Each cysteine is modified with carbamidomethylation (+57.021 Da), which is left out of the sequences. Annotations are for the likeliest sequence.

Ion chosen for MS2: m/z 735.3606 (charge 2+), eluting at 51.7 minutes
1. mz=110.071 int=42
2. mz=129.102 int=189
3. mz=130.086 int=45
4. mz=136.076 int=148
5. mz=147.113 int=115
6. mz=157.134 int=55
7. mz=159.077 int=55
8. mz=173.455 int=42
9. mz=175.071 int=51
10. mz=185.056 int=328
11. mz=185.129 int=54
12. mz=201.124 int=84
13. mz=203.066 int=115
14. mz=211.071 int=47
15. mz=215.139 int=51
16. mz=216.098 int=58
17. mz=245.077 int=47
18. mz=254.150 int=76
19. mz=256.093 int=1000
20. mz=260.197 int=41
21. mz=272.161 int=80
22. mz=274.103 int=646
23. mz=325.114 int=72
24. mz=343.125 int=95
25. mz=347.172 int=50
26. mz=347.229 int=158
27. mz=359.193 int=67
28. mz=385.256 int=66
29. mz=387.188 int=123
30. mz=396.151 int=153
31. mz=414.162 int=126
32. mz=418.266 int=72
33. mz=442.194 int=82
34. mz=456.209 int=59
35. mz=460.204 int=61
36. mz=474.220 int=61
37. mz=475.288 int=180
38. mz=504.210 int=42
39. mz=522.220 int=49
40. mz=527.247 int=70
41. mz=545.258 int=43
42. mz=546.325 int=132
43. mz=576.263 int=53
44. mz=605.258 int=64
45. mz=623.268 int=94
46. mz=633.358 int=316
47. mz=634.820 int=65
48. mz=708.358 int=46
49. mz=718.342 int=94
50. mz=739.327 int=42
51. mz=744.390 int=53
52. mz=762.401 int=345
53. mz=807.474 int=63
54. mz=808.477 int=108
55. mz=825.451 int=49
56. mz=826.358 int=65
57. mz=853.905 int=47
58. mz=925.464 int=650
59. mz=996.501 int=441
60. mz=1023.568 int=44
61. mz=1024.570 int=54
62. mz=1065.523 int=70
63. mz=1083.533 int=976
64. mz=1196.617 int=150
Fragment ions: 256.093 b3-H2O, 1083.533 y11, 925.464 y9, 274.103 b3, 996.501 y10, 762.401 y8, 185.056 b2-H2O, 633.358 y7, 129.102 y1-H2O, 475.288 y5, 347.229 y3, 1196.617 y12, 136.076 imm. Y, 546.325 y6, 387.188 b4, 147.113 y1, 203.066 b2, 201.124 internal LS, 272.161 internal SAL, 254.150 internal SAL-H2O, 418.266 y4, 1065.523 y11-H2O, 527.247 b6-H2O, 359.193 a4, 474.220 b5, 456.209 b5-H2O, 216.098 internal SAG, 157.134 internal AL-CO, 159.077 internal SA, 185.129 internal AL, 744.390 y8-H2O, 175.071 a2, 130.086 y1-NH3, 545.258 b6, 260.197 y2
Peptide: DSALSAYESAGASLK [firm]
Chemical formula: C62H100N16O25; Intensity explained: 79%; Source protein: RND efflux system, membrane fusion protein CmeA (SMUL_1359, A0AA86AKT9); Order not shown by the fragments: D1-S2

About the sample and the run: Species in the dataset: Sulfurospirillum multivorans and Sulfurospirillum cavolei NBRC 109482. Recorded for this sample: material: cells; extract: crude extract, short SDS gel cleanup. Digestion enzyme: trypsin. Measured on Orbitrap Fusion (HCD).